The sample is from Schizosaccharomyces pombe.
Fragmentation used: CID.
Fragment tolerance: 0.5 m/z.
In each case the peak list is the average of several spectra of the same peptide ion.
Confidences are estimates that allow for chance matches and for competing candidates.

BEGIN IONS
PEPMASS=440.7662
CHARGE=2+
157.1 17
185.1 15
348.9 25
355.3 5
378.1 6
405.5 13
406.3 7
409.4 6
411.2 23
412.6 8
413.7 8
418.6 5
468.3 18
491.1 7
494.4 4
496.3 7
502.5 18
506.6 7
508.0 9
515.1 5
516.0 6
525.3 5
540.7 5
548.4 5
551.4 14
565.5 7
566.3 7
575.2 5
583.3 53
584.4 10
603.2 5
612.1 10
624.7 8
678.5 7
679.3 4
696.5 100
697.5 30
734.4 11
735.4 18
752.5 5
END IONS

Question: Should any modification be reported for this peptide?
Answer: No, none.

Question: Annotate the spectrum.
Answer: 355.3 [y3 +AHK], 468.3 [y4 +L], 583.3 [y5 +D], 696.5 [y6 +L], 348.9 [y6 2+], 405.5 [y7 2+ +L], 185.1 [b2 +AL], 734.4 [b7], 157.1 [a2], 584.4 [y5 13C], 697.5 [y6 13C]

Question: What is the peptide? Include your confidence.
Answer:
  ALLDLAHK	0.99

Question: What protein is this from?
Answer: Ribosomal RNA-processing protein 7 (rrp7, O94683), residues 211 to 218.

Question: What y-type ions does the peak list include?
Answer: y3, y4, y5, y6 and y7.

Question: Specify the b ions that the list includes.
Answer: b2 and b7.

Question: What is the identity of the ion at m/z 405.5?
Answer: The identity of the m/z 405.5 peak is y7 2+: the last 7 residues (LLDLAHK), charge 2+.